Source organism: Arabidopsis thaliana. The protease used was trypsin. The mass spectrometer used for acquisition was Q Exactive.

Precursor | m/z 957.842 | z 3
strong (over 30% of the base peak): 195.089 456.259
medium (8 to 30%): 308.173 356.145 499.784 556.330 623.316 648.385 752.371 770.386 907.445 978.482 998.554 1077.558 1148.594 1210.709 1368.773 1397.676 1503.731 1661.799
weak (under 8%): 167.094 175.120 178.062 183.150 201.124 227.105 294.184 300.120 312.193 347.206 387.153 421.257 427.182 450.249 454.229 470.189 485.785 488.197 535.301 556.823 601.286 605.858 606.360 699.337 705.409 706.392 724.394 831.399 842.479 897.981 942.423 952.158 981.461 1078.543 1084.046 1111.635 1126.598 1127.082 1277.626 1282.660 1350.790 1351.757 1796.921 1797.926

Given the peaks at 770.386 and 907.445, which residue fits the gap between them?
The gap is 137.059, which matches histidine (H), residue mass 137.059.

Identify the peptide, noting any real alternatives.
GHILNLGHGVLVGTPEEAVAHFFETAR
Confidence: very strong

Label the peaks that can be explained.
167.094 [a2], 175.120 [y1], 195.089 [b2], 227.105 [internal-PE], 308.173 [b3], 347.206 [y3], 356.145 [internal-PEE], 421.257 [b4], 427.182 [internal-PEEA], 450.249 [b9²⁺], 454.229 [y7²⁺], 499.784 [b10²⁺], 535.301 [b5], 556.330 [b11²⁺], 605.858 [b12²⁺], 606.360 [b12²⁺+i], 623.316 [y5], 648.385 [b6], 705.409 [b7], 752.371 [y13²⁺], 770.386 [y6], 831.399 [y15²⁺], 842.479 [b8], 897.981 [b18²⁺], 907.445 [y7], 952.158 [precursor-NH3³⁺], 978.482 [y8], 998.554 [b10], 1077.558 [y9], 1084.046 [y20²⁺], 1111.635 [b11], 1148.594 [y10], 1210.709 [b12], 1277.626 [y11], 1282.660 [y24²⁺], 1350.790 [b14-H2O], 1351.757 [b14-NH3], 1368.773 [b14], 1503.731 [y13], 1661.799 [y15]

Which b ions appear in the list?
b2, b3, b4, b5, b6, b7, b8, b9, b10, b11, b12, b14 and b18.

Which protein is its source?
Uroporphyrinogen decarboxylase 1, chloroplastic (HEME1, Q93ZB6), residues 369 to 395 (shared; other genes: 3).